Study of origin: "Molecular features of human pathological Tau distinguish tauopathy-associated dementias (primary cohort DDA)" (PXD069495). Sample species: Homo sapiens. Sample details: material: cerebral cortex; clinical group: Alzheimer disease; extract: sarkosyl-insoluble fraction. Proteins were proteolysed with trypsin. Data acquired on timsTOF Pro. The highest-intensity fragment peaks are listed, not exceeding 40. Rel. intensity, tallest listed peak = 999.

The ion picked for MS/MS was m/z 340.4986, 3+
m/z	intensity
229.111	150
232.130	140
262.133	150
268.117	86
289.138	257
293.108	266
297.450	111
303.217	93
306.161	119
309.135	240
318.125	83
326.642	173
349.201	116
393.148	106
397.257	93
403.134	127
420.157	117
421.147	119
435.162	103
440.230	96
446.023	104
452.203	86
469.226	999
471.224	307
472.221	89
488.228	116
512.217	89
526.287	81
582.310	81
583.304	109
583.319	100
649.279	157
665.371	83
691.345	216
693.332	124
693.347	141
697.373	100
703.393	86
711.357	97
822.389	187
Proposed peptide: GNHELYMR
Estimated confidence: very strong
Precursor mass error: +8.3 ppm | Backbone bonds with an ion: 4 of 7 | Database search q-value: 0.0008 | Measured neutral mass: 1018.474 Da | Residues the ladder does not order: G1-H3, M7-R8
Ions assigned:
306.16	y(2)
469.23	y(3)
582.31	y(4)
711.36	y(5)
309.14	b(3)
289.14	y(2)-NH3
452.20	y(3)-NH3
693.35	y(5)-H2O
421.15	b(4)-NH3